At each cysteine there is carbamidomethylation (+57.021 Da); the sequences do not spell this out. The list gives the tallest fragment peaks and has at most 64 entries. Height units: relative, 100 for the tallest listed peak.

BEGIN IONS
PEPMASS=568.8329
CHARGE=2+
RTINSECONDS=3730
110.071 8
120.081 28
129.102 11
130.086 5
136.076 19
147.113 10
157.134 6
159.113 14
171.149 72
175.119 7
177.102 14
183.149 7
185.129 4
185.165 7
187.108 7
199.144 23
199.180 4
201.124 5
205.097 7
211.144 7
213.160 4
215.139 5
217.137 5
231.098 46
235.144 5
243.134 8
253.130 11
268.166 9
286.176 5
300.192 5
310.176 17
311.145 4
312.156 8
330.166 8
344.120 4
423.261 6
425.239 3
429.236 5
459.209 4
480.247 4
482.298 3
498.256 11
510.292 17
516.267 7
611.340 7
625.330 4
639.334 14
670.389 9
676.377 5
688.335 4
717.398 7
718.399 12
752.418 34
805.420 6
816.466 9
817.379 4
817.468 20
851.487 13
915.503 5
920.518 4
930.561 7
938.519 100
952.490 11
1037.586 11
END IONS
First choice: VVSVLESIYK [very strong]
Theoretical neutral mass: 1135.6489 Da; Error: +2.1 ppm; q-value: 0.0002; Measured neutral mass: 1135.651 Da; Order taken from the database: none
Annotated peaks:
m/z 129.102: y(1)-H2O
m/z 130.086: y(1)-NH3
m/z 136.076: imm Y
m/z 147.113: y(1)
m/z 159.113: int. VS-CO
m/z 171.149: a(2)
m/z 185.165: int. VL-CO
m/z 187.108: int. VS
m/z 199.144: b(2)
m/z 201.124: int. SI
m/z 213.160: int. VL
m/z 215.139: int. LE-CO
m/z 243.134: int. LE
m/z 268.166: b(3)-H2O
m/z 286.176: b(3)
m/z 300.192: int. SVL
m/z 310.176: y(2)
m/z 312.156: int. LES-H2O
m/z 330.166: int. LES
m/z 423.261: y(3)
m/z 429.236: int. SVLE
m/z 510.292: y(4)
m/z 639.334: y(5)
m/z 752.418: y(6)
m/z 851.487: y(7)
m/z 938.519: y(8)
m/z 1037.586: y(9)

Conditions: Peptides were produced with trypsin as the protease. The instrument in this experiment was Orbitrap Exploris 480.